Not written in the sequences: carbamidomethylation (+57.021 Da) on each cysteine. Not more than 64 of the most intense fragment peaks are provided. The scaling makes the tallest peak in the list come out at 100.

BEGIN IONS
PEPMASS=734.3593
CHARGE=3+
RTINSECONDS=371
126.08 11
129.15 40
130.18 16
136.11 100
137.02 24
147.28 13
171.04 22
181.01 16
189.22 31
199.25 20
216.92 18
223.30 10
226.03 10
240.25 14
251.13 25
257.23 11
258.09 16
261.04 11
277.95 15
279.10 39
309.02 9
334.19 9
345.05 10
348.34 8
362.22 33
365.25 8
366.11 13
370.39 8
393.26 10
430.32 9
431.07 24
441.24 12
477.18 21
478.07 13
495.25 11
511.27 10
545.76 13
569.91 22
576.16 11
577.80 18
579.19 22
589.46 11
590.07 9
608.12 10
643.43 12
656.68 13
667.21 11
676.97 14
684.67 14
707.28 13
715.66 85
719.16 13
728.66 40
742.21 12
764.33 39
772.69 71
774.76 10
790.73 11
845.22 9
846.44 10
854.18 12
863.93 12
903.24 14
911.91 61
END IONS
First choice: ESYDYNPNKTNRPFISQK (secure, 99%)
Mods: none; Chemical formula: C97H145N27O32; Monoisotopic mass: 2200.0549 Da; Explained intensity: 40%; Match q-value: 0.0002; Neutral mass: 2200.056 Da; Residues whose order the peaks leave open: E1-D4, N8-K9, T10-R12, S16-Q17
Fragment matches:
y1	147.28
y3	362.22
y9++	545.76
y11++	667.21
y12++	715.66
y13++	772.69
y14++	854.18
b12++	742.21
b13++	790.73
b14++	863.93
y1-H2O	129.15
b4-H2O	477.18
a2	189.22
p-H2O+++	728.66
imm Y	136.11

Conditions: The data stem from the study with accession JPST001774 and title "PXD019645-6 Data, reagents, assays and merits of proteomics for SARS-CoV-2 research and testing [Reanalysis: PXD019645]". The data also support Vero E6 genome annotation and spectral libraries for DIA and PRM assays of viral proteins. The proteins underwent trypsin digestion. Spectrometer: Orbitrap Fusion Lumos. The fragment scans are low resolution (about ±0.5 m/z).